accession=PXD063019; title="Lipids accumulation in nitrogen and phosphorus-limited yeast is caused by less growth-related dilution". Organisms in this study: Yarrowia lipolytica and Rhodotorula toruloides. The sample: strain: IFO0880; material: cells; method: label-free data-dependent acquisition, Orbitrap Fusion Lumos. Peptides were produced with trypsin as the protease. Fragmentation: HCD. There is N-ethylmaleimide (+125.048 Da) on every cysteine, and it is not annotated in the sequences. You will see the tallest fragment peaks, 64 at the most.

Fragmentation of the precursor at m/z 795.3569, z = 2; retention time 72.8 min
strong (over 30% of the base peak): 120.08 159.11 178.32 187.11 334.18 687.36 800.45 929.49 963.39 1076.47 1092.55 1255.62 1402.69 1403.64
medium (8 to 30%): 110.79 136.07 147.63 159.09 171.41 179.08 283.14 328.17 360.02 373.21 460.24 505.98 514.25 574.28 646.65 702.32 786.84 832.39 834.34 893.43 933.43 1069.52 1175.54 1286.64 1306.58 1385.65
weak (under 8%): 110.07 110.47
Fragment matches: y8 1076.47, y7 963.39, y11 1403.64, y10 1306.58, y11^2+ 702.32, internal PMV 328.17, y9 1175.54, parent-NH3^2+ 786.84, y6 834.34, immonium W 159.09, b4 514.25
Hits:
1) WPMVLETTDNCR | 99%
Modified residues: only the fixed ones
Molecular formula: C68H104N18O22S2
Error: -1.4 ppm
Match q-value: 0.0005
Precursor neutral mass: 1588.699 Da
Residues whose order the peaks leave open: T7-R12